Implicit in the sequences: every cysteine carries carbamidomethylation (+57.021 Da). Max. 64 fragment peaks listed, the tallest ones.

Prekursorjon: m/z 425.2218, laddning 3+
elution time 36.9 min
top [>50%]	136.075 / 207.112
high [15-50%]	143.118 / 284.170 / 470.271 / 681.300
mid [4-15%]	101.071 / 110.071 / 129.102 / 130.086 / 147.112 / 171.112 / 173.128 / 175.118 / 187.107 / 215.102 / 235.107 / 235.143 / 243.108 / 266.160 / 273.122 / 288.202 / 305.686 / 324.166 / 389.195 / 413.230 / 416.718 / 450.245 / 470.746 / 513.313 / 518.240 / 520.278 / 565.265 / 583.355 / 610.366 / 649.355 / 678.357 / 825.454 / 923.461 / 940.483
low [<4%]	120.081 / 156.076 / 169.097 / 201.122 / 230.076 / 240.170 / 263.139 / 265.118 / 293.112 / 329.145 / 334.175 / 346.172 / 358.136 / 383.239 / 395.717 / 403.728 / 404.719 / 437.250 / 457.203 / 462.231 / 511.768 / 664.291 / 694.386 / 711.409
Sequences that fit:
#1 AYVDNQLSVHK [0.99]
Formula: C56H88N16O18 | Precursor error: -2.1 ppm | Share of listed intensity explained: 74% | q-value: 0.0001
Peak annotations:
ion	m/z
Imm-Y	136.08
a2	207.11
y4	470.27
y2	284.17
b2	235.11
y1-H2O	129.10
y5	583.36
internal YV-CO	235.14
y8	940.48
internal LS-CO	173.13
y9++	520.28
Imm-H	110.07
y1	147.11
y2-H2O	266.16
y8++	470.75
internal VD	215.10
y7	825.45
internal SV	187.11
y7++	413.23
y1-NH3	130.09
internal NQ	243.11
internal SVH	324.17
y8-NH3	923.46
Imm-Q	101.07
internal LS	201.12
y8-NH3++	462.23
y6-NH3	694.39
y3	383.24
internal DNQ	358.14
y6	711.41
internal SV-H2O	169.10
internal YV	263.14
internal DN	230.08
b3	334.18
y9-NH3++	511.77
internal LSVH	437.25
internal VDNQ	457.20
internal VDN	329.15
y7-NH3++	404.72

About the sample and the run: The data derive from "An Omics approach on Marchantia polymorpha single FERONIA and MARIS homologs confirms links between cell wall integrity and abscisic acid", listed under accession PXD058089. Sample: Marchantia polymorpha. The protease here was trypsin. Instrument used: Q Exactive Plus. Fragmentation used: HCD.